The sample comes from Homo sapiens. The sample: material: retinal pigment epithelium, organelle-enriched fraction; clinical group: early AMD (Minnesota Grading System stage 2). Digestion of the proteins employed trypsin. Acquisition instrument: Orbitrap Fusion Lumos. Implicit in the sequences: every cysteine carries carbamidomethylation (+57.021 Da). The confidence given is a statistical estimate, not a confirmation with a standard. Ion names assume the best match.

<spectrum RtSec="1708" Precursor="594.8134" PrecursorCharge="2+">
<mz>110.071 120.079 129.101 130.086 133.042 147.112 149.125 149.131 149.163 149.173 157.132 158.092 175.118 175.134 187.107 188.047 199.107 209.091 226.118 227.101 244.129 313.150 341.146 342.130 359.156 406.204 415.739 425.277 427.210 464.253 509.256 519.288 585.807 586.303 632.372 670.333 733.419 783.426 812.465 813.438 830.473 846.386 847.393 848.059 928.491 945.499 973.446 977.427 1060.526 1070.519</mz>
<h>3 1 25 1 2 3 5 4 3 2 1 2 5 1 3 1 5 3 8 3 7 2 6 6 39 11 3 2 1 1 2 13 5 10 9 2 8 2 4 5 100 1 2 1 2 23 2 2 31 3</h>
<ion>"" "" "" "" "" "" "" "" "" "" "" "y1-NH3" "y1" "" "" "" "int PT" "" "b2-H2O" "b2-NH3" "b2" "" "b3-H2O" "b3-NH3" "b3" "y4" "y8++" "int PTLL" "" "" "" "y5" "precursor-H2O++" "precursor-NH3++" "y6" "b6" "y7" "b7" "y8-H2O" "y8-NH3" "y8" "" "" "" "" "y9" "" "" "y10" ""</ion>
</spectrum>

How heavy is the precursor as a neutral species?
In daltons, 1187.612, from (m/z − 1.00728) × 2.

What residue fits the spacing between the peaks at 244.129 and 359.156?
The spacing of 115.027 matches aspartate (D), whose residue mass is 115.027.

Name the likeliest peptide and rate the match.
- KDDPTLLSSGR, 99%

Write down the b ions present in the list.
b2, b3, b6 and b7.

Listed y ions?
y1, y4, y5, y6, y7, y8, y9 and y10.

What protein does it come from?
Protein-L-isoaspartate(D-aspartate) O-methyltransferase (PCMT1, P22061), residues 125 to 135.

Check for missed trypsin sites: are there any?
1, located after K1.